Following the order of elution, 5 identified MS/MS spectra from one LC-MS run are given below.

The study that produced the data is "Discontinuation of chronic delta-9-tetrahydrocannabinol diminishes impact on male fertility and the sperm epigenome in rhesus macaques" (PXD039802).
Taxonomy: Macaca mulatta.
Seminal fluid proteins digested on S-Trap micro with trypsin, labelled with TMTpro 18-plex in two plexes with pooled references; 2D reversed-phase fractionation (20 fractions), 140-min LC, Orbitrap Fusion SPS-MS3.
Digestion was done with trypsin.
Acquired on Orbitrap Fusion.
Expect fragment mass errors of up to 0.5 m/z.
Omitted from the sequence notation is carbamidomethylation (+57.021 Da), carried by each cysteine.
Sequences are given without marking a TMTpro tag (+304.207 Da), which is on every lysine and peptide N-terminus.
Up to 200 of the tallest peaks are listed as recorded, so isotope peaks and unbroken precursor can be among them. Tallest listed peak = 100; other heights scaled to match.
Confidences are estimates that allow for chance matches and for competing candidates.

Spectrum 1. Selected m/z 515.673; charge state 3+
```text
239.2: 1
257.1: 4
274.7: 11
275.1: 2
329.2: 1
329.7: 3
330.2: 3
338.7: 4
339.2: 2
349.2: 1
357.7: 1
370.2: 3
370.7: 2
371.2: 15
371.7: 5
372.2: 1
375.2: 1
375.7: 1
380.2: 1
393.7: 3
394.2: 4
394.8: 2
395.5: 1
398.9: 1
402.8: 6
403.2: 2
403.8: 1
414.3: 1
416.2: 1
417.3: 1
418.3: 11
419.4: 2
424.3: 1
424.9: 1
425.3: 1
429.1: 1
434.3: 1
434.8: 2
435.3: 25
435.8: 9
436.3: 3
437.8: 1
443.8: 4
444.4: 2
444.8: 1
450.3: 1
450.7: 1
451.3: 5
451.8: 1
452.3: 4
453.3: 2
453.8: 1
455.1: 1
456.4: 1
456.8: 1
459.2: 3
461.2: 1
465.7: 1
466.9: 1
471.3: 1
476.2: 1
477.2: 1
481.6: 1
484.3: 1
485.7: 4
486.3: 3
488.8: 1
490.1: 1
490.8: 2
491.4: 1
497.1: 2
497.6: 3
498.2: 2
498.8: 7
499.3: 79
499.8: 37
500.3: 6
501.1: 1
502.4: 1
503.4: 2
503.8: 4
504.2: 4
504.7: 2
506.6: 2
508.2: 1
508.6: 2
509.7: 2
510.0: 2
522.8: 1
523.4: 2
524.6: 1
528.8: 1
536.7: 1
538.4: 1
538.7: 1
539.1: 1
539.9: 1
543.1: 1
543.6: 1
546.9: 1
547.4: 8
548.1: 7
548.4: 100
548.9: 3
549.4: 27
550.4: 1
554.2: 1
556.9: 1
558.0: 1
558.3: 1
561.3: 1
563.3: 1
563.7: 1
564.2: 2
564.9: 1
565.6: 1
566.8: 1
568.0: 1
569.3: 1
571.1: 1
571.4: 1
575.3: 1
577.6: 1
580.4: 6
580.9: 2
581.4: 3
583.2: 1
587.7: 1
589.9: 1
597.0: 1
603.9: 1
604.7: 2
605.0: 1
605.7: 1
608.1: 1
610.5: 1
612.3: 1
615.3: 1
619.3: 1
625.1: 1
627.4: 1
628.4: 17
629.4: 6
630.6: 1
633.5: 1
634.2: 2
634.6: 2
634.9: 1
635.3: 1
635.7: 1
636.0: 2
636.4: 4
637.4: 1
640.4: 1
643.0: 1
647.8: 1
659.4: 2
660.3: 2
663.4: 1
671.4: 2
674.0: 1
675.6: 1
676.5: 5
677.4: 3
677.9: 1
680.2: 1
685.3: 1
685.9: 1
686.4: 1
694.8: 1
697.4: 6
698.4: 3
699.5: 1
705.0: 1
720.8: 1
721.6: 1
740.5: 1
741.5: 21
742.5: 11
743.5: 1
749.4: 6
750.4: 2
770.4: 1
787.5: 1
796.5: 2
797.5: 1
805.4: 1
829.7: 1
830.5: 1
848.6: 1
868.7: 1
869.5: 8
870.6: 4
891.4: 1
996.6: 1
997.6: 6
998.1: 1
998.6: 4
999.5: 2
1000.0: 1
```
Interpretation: IPLLQQPK, 99%
Elemental formula: C60[13C]14H127N13[15N]4O17 | Neutral mass: 1543.997 Da
Identified fragments: y2 = 548.4; b6++ = 499.3; b5++ = 435.3; b4 = 741.5; b3 = 628.4; b4++ = 371.2; b1 = 418.3; b4 isotope = 742.5; y2++ = 274.7; b5 = 869.5; b3 isotope = 629.4; b6 = 997.6; y4++ = 402.8; y1 = 451.3; y3 = 676.5; b5 isotope = 870.6; y3 isotope = 677.4; y3-NH3 = 659.4; b1 isotope = 419.4

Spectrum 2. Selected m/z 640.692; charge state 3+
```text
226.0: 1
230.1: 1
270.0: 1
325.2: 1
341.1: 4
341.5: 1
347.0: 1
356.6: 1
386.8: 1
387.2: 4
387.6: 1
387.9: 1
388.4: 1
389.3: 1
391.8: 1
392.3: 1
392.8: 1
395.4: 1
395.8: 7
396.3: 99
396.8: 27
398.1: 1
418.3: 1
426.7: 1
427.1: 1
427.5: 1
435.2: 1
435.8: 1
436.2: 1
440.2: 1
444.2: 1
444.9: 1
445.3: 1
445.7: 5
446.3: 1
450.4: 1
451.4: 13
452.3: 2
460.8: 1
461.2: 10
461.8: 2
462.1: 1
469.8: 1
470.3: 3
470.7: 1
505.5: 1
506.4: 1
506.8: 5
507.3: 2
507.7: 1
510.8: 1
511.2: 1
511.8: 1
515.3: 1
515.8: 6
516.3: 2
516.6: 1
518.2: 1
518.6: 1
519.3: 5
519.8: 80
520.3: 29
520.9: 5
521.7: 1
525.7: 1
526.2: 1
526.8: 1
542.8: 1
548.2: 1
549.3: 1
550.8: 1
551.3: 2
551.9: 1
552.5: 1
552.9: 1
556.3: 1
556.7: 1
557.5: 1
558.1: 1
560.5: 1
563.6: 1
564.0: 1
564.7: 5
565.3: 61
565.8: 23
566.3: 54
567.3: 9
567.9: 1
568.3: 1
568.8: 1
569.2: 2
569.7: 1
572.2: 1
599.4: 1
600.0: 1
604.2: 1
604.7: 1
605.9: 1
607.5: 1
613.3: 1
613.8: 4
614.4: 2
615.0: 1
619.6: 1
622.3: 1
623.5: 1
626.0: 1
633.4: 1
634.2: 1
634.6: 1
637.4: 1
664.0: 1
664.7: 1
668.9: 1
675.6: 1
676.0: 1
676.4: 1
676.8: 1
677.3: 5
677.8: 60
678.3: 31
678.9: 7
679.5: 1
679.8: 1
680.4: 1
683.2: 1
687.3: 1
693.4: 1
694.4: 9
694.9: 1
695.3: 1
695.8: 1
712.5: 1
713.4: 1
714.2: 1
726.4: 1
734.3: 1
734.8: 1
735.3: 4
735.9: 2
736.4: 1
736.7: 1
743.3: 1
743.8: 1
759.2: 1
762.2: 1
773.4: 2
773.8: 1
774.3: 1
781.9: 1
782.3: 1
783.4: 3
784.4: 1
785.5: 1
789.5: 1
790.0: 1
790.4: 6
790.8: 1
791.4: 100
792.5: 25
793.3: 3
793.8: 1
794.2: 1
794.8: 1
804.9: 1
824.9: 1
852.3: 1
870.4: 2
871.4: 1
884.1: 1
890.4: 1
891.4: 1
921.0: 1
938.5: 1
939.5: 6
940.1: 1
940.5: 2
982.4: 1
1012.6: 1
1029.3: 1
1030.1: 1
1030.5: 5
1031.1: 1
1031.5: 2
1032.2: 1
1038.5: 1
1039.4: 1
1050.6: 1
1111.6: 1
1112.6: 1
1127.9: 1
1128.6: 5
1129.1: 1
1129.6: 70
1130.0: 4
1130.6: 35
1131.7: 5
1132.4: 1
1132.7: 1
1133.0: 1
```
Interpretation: FFLASCVPGADK, 99%
Elemental formula: C76[13C]14H140N16[15N]4O23S | Neutral mass: 1919.054 Da
Identified fragments: y5 = 791.4; y5++ = 396.3; b7 = 1129.6; b7++ = 565.3; b10++ = 677.8; y2 = 566.3; y5 isotope = 792.5; y1 = 451.4; y4 = 694.4; y2 isotope = 567.3; b6++ = 515.8; b6-H2O++ = 506.8; b6 = 1030.5; y6++ = 445.7; b8++ = 613.8; b4 = 783.4; y1 isotope = 452.3; b4 isotope = 784.4

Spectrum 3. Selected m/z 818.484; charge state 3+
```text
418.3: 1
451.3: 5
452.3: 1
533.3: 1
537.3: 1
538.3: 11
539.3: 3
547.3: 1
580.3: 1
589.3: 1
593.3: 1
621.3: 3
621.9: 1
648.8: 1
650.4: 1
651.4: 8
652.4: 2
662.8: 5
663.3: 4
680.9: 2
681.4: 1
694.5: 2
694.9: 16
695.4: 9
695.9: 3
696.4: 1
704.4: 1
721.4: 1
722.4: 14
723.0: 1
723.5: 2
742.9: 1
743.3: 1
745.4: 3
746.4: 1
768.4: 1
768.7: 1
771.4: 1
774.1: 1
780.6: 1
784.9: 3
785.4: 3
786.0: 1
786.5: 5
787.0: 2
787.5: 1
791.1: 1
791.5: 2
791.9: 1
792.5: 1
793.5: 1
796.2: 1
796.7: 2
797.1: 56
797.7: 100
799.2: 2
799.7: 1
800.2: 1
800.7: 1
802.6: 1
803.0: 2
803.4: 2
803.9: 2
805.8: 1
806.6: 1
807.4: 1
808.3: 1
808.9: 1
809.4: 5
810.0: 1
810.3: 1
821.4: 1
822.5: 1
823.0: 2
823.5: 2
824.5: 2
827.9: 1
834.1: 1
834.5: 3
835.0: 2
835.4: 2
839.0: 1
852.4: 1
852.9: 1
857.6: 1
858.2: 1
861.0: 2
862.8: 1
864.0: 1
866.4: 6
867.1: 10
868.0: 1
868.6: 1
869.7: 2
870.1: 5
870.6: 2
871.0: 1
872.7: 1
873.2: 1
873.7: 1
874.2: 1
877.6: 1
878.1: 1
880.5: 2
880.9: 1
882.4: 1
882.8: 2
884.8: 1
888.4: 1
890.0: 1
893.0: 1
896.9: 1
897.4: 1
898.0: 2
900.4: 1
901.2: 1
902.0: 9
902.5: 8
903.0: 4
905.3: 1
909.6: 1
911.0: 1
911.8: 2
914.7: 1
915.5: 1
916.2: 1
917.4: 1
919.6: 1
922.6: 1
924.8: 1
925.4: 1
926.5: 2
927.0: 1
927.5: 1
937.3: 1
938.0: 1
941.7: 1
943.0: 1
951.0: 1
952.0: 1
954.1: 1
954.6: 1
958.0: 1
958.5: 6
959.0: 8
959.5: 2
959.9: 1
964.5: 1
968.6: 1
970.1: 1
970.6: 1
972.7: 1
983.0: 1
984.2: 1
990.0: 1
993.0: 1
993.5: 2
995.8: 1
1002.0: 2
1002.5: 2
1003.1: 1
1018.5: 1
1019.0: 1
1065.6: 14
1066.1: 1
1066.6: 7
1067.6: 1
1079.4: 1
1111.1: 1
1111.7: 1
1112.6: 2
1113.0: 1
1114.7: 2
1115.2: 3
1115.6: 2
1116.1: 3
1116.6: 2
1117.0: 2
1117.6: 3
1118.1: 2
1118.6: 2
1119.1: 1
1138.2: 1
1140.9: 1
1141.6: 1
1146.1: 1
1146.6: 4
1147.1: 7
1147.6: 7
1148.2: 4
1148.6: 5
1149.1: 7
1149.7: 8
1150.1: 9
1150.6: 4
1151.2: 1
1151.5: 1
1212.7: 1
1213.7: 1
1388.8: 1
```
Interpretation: LEM[Oxidation]DKFPFVALSK, 99%
Elemental formula: C96[13C]21H188N18[15N]6O29S | Neutral mass: 2452.430 Da
Identified fragments: b6++ = 694.9; y7 = 1065.6; y4 = 722.4; y2 = 538.3; b10++ = 902.0; y3 = 651.4; b9++ = 866.4; b11++ = 958.5; b4 = 809.4; y1 = 451.3; b5++ = 621.3; y2 isotope = 539.3; b3 = 694.5; y9++ = 823.0; b12++ = 1002.0; y3 isotope = 652.4; y1 isotope = 452.3

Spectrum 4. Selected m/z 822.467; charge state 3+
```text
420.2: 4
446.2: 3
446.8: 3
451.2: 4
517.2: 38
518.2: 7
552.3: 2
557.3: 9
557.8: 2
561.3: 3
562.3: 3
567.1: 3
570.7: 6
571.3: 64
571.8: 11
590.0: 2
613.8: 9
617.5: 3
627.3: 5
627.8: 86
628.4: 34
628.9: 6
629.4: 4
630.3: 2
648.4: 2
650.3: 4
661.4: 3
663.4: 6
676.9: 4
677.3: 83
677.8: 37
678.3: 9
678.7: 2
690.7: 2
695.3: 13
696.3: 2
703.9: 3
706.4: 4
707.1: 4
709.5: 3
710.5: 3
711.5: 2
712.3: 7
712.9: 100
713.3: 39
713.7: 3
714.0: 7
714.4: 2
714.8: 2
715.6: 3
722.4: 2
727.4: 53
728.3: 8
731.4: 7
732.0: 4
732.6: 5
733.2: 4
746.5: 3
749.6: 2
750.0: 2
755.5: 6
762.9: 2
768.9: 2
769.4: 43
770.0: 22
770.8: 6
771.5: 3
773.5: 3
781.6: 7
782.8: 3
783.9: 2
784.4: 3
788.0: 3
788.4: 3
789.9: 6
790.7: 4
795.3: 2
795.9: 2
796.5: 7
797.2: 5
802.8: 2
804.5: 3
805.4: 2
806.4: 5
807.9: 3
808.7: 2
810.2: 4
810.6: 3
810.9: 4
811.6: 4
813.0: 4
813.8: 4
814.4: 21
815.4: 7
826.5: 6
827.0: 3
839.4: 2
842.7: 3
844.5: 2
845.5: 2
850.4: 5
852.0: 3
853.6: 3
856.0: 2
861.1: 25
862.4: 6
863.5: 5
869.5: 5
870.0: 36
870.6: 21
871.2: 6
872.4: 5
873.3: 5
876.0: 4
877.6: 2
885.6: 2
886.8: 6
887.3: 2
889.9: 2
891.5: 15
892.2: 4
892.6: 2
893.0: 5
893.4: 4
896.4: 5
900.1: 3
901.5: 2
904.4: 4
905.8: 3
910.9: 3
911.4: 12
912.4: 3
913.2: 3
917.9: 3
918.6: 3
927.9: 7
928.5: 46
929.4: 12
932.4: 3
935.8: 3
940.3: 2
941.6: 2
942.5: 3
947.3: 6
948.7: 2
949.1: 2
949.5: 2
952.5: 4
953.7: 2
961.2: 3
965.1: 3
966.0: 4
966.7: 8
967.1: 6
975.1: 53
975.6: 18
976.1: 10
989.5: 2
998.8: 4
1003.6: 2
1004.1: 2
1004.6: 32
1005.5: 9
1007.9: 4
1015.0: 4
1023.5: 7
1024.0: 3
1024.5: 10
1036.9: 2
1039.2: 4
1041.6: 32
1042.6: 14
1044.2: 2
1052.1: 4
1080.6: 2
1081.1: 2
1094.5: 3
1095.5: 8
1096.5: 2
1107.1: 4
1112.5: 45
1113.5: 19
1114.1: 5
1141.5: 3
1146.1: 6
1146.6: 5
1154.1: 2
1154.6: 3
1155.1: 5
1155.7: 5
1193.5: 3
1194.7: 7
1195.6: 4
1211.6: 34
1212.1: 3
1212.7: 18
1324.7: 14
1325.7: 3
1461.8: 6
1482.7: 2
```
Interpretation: DFQPVLHLVALNSPLPGGMR, 99%
Elemental formula: C106[13C]7H182N28[15N]2O29S | Neutral mass: 2464.379 Da
Identified fragments: b10++ = 712.9; b8++ = 627.8; b7++ = 571.3; b15++ = 975.1; y7 = 727.4; y9 = 928.5; y11 = 1112.5; b11++ = 769.4; y5 = 517.2; b9++ = 677.8; b13++ = 870.0; y12 = 1211.6; y10 = 1041.6; b6 = 1004.6; b13-H2O++ = 861.1; y8 = 814.4; y11 isotope = 1113.5; b5 = 891.5; y10 isotope = 1042.6; y13 = 1324.7; b3 = 695.3; y9-NH3 = 911.4; y9 isotope = 929.4; y10-NH3 = 1024.5; y11++ = 557.3; b6 isotope = 1005.5; y7 isotope = 728.3; y5 isotope = 518.2; y8 isotope = 815.4; y14 = 1461.8; y13 isotope = 1325.7; y9-NH3 isotope = 912.4; b3 isotope = 696.3

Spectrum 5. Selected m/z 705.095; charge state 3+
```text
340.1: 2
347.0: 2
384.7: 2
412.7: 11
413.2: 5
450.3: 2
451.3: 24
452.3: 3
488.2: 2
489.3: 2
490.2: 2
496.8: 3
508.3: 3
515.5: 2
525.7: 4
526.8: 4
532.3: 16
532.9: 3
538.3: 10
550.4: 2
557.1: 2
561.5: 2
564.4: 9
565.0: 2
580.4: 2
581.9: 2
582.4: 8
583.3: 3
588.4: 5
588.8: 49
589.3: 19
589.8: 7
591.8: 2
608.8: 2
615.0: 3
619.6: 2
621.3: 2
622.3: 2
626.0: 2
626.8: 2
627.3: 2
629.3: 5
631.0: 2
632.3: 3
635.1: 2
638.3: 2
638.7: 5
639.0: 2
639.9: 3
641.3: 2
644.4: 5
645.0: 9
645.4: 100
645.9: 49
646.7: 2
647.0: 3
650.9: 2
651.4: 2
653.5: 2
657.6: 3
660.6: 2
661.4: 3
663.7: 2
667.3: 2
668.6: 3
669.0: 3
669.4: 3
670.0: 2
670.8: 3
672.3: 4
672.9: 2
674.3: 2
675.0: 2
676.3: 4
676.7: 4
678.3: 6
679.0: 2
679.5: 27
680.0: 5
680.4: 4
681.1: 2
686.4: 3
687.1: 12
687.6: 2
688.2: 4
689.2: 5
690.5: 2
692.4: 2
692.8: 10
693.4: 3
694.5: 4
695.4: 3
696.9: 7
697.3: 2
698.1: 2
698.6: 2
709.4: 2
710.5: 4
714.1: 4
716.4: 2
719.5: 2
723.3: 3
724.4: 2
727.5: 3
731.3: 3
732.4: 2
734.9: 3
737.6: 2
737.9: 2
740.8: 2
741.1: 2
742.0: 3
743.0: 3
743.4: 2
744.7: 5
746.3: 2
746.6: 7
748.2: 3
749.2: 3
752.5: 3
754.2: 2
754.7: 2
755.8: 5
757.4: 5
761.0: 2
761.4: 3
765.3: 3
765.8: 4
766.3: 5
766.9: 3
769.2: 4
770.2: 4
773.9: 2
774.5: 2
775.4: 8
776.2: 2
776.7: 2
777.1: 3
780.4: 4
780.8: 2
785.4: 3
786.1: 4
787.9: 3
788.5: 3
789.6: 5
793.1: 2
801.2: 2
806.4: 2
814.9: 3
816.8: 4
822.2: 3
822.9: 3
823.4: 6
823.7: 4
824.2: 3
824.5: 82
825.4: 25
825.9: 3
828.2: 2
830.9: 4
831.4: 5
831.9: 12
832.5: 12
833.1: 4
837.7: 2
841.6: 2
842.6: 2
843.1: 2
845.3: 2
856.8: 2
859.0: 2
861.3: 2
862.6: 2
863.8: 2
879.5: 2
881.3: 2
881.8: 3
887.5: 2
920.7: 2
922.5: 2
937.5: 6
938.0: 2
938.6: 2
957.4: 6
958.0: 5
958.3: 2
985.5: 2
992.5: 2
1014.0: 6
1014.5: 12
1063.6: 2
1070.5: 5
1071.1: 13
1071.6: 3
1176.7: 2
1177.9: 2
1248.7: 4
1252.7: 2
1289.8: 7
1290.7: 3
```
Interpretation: AIMESGVAIIPYLK, 90%
Elemental formula: C86[13C]14H167N17[15N]4O25S | Neutral mass: 2112.263 Da
Identified fragments: b10++ = 645.4; y4 = 824.5; b9++ = 588.8; y4 isotope = 825.4; y1 = 451.3; b8++ = 532.3; b13++ = 831.9; y4++ = 412.7; y2 = 564.4; b10 = 1289.8; y5 = 937.5; y3 = 727.5; b10 isotope = 1290.7; y1 isotope = 452.3; b7 = 992.5; b8 = 1063.6